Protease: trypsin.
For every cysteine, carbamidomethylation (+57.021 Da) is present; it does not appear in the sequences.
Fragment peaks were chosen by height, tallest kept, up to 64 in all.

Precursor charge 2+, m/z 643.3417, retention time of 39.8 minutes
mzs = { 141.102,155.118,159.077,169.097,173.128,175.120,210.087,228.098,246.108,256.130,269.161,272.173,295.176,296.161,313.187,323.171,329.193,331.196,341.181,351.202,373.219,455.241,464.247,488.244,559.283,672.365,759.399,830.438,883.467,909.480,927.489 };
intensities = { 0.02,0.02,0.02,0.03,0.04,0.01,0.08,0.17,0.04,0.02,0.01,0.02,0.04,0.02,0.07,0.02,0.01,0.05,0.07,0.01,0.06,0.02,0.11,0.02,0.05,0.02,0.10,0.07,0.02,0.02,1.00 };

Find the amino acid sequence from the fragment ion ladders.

For the precursor at m/z 643.3417 in charge state 2+, the neutral mass is 1284.669 Da.

Stepping through the y ions from the C-terminus, beginning from water plus a proton (19.018):
y1 175.120: +156.102 = R
y2 272.173: +97.053 = P
y3 373.219: +101.046 = T
y4 488.244: +115.025 = D
y5 559.283: +71.039 = A
y6 672.365: +113.082 = L/I
y7 759.399: +87.034 = S
y8 830.438: +71.039 = A
y9 927.489: +97.051 = P
Remaining mass between the last y ion and MH+: 358.19 = a gap (residues unknown)

b-ion series, N-terminus onward, starting at 1.007 (a proton):
b2 159.077: +158.070 = possibly A + S, or G + T
b3 246.108: +87.031 = S

b 246.108 plus y 927.489 differs from the neutral mass plus two protons by 113.09 = L/I

Reading, N- to C-terminus: <gap 158.070>SLPASLADTPR (unresolved stretches are given as masses). Read L as L or I.

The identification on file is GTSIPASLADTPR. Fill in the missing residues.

158.070: GT, 158.069 by calculation
Total: 1284.667 Da calculated, 1284.669 Da from the precursor.

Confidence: confident, 99%
Interpreted peaks:
141.102,PA-CO internal
159.077,b(2)
169.097,PA internal
175.120,y(1)
228.098,b(3)-H2O
246.108,b(3)
256.130,PAS internal
272.173,y(2)
341.181,b(4)-H2O
373.219,y(3)
455.241,y(9)-H2O++
464.247,y(9)++
488.244,y(4)
559.283,y(5)
672.365,y(6)
759.399,y(7)
830.438,y(8)
909.480,y(9)-H2O
927.489,y(9)